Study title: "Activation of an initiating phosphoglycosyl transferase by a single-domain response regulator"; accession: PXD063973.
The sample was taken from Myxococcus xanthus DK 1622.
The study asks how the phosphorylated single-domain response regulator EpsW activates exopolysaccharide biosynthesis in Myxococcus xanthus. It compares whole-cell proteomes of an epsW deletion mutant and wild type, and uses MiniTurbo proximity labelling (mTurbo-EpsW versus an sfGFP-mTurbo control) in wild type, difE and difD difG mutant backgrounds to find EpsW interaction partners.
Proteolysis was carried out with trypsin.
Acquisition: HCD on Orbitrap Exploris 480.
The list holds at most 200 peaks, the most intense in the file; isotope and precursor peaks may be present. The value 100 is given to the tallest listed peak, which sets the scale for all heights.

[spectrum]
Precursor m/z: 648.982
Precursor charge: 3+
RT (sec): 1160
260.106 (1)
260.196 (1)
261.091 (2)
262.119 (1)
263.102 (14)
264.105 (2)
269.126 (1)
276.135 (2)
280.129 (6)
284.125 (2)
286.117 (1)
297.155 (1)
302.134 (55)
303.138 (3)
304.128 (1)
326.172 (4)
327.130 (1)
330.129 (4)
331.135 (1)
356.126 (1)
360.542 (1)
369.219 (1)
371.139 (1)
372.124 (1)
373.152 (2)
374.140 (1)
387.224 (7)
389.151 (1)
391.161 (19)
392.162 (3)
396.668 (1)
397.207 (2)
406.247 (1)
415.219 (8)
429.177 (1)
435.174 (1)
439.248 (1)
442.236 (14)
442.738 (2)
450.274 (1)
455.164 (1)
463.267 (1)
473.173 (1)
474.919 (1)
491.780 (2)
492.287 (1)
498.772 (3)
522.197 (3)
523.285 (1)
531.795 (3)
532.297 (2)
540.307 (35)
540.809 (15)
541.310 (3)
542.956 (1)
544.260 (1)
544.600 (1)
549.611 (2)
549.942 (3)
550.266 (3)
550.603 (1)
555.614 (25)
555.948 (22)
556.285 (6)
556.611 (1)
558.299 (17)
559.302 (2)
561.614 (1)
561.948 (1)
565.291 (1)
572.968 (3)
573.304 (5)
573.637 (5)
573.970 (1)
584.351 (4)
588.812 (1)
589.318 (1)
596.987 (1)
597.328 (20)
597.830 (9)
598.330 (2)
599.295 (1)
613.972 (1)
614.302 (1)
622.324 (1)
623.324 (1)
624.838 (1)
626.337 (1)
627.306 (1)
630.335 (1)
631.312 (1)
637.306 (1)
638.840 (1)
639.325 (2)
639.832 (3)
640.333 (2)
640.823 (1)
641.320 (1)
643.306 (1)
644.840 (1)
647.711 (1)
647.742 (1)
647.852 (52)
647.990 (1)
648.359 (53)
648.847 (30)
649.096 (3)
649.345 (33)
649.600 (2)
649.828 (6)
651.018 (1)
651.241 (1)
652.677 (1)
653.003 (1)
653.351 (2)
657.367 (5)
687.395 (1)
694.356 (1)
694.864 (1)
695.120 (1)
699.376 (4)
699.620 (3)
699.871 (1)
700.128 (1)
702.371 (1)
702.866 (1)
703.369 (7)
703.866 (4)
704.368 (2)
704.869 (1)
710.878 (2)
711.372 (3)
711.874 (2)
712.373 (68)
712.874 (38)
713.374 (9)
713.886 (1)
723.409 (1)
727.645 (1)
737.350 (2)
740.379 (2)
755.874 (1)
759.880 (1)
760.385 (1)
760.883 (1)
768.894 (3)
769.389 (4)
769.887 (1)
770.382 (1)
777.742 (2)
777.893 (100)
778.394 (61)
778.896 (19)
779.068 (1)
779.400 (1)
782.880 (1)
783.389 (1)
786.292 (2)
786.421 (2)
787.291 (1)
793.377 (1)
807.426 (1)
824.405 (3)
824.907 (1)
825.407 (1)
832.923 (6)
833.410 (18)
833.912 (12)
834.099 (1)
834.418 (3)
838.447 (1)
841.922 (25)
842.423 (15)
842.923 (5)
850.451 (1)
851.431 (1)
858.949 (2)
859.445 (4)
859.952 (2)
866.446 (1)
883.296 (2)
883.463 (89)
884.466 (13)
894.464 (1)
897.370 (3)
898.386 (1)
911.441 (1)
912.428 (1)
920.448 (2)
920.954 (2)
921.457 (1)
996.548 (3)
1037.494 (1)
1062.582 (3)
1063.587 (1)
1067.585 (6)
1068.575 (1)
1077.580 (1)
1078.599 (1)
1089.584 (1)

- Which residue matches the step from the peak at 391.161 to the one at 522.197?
  The interval measures 131.036 and matches methionine (M), residue mass 131.040.

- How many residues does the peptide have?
  17 residues long.

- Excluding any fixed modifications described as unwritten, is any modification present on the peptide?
  None.

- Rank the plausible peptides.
  DFQMETNPGNARPLAQR - 99%

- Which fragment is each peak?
  * 584.351 = y5
* 406.247 = y7++
* 463.267 = y8++
* 491.780 = y9++
* 540.307 = y10++
* 597.328 = y11++
* 712.373 = y13++
* 777.893 = y14++
* 841.922 = y15++
* 561.614 = y15+++
* 263.102 = b2
* 391.161 = b3
* 522.197 = b4
* 651.241 = b5
* 1062.582 = y10-NH3
* 531.795 = y10-NH3++
* 588.812 = y11-NH3++
* 638.840 = y12-H2O++
* 703.369 = y13-H2O++
* 768.894 = y14-H2O++
* 832.923 = y15-H2O++
* 833.410 = y15-NH3++
* 373.152 = b3-H2O
* 643.306 = p-NH3+++
* 260.106 = internal QM
* 261.091 = internal ME
* 269.126 = internal NPG
* 276.135 = internal FQ
* 371.139 = internal QME-H2O
* 389.151 = internal QME
* 264.105 = b2 M+1
* 392.162 = b3 M+1
* 532.297 = y10-NH3++ M+1
* 540.809 = y10++ M+1
* 541.310 = y10++ M+2
* 561.948 = y15+++ M+1
* 589.318 = y11-NH3++ M+1
* 597.830 = y11++ M+1
* 598.330 = y11++ M+2
* 703.866 = y13-H2O++ M+1
* 704.368 = y13-H2O++ M+2
* 704.869 = y13-H2O++ M+3
* 712.874 = y13++ M+1
* 713.374 = y13++ M+2
* 769.389 = y14-H2O++ M+1
* 769.887 = y14-H2O++ M+2
* 770.382 = y14-H2O++ M+3
* 778.394 = y14++ M+1
* 778.896 = y14++ M+2
* 779.400 = y14++ M+3
* 833.912 = y15-NH3++ M+1
* 834.418 = y15-NH3++ M+2
* 842.423 = y15++ M+1
* 842.923 = y15++ M+2
* 1063.587 = y10-NH3 M+1